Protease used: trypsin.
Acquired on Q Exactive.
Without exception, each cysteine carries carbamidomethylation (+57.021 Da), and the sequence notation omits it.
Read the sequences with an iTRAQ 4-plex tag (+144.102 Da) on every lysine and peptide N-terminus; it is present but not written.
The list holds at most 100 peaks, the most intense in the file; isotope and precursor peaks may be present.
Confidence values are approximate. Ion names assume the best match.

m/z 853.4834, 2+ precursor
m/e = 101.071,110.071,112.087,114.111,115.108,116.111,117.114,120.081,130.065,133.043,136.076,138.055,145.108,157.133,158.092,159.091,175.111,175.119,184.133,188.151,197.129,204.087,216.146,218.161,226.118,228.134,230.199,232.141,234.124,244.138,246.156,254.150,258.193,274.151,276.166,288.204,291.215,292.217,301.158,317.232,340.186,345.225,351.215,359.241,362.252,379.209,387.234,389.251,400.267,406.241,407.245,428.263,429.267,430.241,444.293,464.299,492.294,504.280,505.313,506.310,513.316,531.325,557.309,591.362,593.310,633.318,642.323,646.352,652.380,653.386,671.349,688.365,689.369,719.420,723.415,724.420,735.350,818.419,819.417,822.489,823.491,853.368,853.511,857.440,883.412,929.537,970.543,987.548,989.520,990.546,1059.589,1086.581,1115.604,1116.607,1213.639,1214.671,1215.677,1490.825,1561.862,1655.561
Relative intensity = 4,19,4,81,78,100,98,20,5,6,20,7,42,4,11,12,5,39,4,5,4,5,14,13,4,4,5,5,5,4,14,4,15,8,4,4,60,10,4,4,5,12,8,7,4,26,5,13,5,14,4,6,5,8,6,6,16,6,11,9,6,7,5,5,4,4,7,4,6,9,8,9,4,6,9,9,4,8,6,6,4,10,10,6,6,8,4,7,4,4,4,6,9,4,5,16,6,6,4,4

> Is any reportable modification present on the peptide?
None to report.

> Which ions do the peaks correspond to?
  175.119 y1
  276.166 y2
  389.251 y3
  504.280 y4
  633.318 y5
  987.548 y8
  1115.604 y9
  1214.671 y10
  1490.825 y12
  216.146 b1
  379.209 b2
  492.294 b3
  591.362 b4
  719.420 b5
  158.092 y1-NH3
  857.440 y7-NH3
  188.151 a1
  351.215 a2
  464.299 a3
  101.071 Q immonium
  112.087 R-NH3 immonium
  136.076 Y immonium
  145.108 intact tag
  114.111 tag reporter
  115.108 tag reporter
  116.111 tag reporter
  117.114 tag reporter
  1116.607 y9 M+1
  1215.677 y10 M+1

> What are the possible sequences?
1. AYIVQLQIEDLTR (0.99)

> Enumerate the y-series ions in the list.
y1, y2, y3, y4, y5, y8, y9, y10 and y12.